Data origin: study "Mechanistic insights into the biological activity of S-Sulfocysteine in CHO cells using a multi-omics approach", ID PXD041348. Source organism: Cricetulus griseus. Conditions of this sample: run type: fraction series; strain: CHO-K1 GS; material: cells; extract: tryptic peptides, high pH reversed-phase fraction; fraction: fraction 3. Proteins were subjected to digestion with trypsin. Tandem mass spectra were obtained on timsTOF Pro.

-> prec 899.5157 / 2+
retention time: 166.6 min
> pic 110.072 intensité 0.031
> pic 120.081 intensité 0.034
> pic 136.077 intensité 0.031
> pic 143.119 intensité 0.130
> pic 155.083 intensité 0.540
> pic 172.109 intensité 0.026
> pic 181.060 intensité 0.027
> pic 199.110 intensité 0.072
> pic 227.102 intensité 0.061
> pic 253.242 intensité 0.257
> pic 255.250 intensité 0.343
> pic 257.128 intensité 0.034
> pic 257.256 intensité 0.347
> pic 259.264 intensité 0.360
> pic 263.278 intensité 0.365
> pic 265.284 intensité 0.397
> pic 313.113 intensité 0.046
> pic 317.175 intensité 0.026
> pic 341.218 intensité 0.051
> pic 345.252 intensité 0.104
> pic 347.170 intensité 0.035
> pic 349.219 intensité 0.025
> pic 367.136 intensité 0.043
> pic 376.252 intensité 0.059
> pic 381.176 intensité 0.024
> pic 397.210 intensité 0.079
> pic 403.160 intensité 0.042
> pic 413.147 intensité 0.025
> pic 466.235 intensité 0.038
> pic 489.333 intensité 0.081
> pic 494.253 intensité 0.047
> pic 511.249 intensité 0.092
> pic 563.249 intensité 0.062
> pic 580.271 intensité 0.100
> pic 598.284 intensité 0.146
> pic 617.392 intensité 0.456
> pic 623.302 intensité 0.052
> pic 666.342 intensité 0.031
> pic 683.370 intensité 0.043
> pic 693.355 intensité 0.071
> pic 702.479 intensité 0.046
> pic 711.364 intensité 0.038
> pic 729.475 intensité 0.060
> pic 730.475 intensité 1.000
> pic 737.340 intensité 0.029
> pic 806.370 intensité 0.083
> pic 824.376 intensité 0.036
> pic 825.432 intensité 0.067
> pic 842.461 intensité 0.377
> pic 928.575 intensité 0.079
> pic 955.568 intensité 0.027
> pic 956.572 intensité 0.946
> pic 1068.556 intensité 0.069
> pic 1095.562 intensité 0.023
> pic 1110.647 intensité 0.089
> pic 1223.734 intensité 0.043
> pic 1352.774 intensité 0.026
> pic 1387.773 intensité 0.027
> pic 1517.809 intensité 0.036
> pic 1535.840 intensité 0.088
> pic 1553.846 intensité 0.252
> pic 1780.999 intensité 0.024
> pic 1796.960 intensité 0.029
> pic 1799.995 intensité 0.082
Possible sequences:
  [TMTpro]-ALQLPEPGLENSLI [99%]
Formula: C75[13C]7H137N17[15N]2O25 | Calculated monoisotopic mass: 1797.0209 Da | Residues the ladder does not order: P5-E6, P7-G8, N11-S12
Peak labels:
> pic 110.072 intensité 0.031 "?"
> pic 120.081 intensité 0.034 "?"
> pic 136.077 intensité 0.031 "?"
> pic 143.119 intensité 0.130 "?"
> pic 155.083 intensité 0.540 "PG internal"
> pic 172.109 intensité 0.026 "?"
> pic 181.060 intensité 0.027 "?"
> pic 199.110 intensité 0.072 "?"
> pic 227.102 intensité 0.061 "PE internal"
> pic 253.242 intensité 0.257 "?"
> pic 255.250 intensité 0.343 "?"
> pic 257.128 intensité 0.034 "?"
> pic 257.256 intensité 0.347 "?"
> pic 259.264 intensité 0.360 "?"
> pic 263.278 intensité 0.365 "?"
> pic 265.284 intensité 0.397 "?"
> pic 313.113 intensité 0.046 "?"
> pic 317.175 intensité 0.026 "?"
> pic 341.218 intensité 0.051 "?"
> pic 345.252 intensité 0.104 "?"
> pic 347.170 intensité 0.035 "?"
> pic 349.219 intensité 0.025 "?"
> pic 367.136 intensité 0.043 "?"
> pic 376.252 intensité 0.059 "b1+"
> pic 381.176 intensité 0.024 "PEPG internal"
> pic 397.210 intensité 0.079 "EPGL internal"
> pic 403.160 intensité 0.042 "?"
> pic 413.147 intensité 0.025 "?"
> pic 466.235 intensité 0.038 "?"
> pic 489.333 intensité 0.081 "b2+"
> pic 494.253 intensité 0.047 "?"
> pic 511.249 intensité 0.092 "PGLEN internal"
> pic 563.249 intensité 0.062 "?"
> pic 580.271 intensité 0.100 "?"
> pic 598.284 intensité 0.146 "PGLENS internal"
> pic 617.392 intensité 0.456 "b3+"
> pic 623.302 intensité 0.052 "PEPGLE internal"
> pic 666.342 intensité 0.031 "?"
> pic 683.370 intensité 0.043 "?"
> pic 693.355 intensité 0.071 "?"
> pic 702.479 intensité 0.046 "a4+"
> pic 711.364 intensité 0.038 "?"
> pic 729.475 intensité 0.060 "?"
> pic 730.475 intensité 1.000 "b4+"
> pic 737.340 intensité 0.029 "?"
> pic 806.370 intensité 0.083 "?"
> pic 824.376 intensité 0.036 "?"
> pic 825.432 intensité 0.067 "y8-NH3+"
> pic 842.461 intensité 0.377 "y8+"
> pic 928.575 intensité 0.079 "a6+"
> pic 955.568 intensité 0.027 "?"
> pic 956.572 intensité 0.946 "b6+"
> pic 1068.556 intensité 0.069 "y10+"
> pic 1095.562 intensité 0.023 "?"
> pic 1110.647 intensité 0.089 "b8+"
> pic 1223.734 intensité 0.043 "b9+"
> pic 1352.774 intensité 0.026 "b10+"
> pic 1387.773 intensité 0.027 "?"
> pic 1517.809 intensité 0.036 "?"
> pic 1535.840 intensité 0.088 "b12-H2O+"
> pic 1553.846 intensité 0.252 "b12+"
> pic 1780.999 intensité 0.024 "?"
> pic 1796.960 intensité 0.029 "?"
> pic 1799.995 intensité 0.082 "?"